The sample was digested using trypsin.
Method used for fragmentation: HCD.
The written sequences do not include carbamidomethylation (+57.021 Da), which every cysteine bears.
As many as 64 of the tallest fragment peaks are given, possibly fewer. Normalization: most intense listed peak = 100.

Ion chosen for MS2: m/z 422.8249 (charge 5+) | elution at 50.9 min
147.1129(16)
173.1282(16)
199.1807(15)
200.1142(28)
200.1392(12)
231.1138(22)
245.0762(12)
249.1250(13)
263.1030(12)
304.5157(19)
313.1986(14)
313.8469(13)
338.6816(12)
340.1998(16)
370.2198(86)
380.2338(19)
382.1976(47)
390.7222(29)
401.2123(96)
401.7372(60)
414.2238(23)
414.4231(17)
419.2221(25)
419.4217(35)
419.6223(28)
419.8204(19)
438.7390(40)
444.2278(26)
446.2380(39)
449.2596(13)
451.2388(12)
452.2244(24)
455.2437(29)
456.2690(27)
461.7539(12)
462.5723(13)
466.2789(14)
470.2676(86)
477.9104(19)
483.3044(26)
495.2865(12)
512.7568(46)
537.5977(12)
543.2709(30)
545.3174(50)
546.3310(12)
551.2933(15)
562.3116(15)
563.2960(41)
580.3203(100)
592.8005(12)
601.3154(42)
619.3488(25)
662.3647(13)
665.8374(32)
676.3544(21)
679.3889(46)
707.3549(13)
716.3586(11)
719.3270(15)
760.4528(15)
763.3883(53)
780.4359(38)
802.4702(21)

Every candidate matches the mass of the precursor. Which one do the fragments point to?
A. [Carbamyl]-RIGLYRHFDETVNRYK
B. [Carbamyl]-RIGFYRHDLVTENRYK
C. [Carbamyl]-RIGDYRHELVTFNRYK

[Carbamyl]-RIGLYRHFDETVNRYK, candidate A. Matched b and y ions stand at 24 for A, 9 for B and 6 for C.

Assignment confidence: 0.99
Fragment ions: 147.1129 y1+; 466.2789 y3+; 580.3203 y4+; 679.3889 y5+; 340.1998 y5++; 780.4359 y6+; 390.7222 y6++; 455.2437 y7++; 512.7568 y8++; 543.2709 y12+++; 200.1142 b1+; 313.1986 b2+; 370.2198 b3+; 483.3044 b4+; 802.4702 b6+; 401.7372 b6++; 470.2676 b7++; 313.8469 b7+++; 601.3154 b9++; 401.2123 b9+++; 665.8374 b10++; 444.2278 b10+++; 716.3586 b11++; 477.9104 b11+++; 562.3116 y4-H2O+; 563.2960 y4-NH3+; 662.3647 y5-NH3+; 446.2380 y7-H2O++; 461.7539 b7-NH3++; 592.8005 b9-NH3++; 707.3549 b11-H2O++; 419.2221 precursor-H2O^5; 419.4217 precursor-NH3^5; 245.0762 internal DE; 263.1030 internal FD; 419.6223 precursor-NH3^5 isotope; 419.8204 precursor-NH3^5 2nd isotope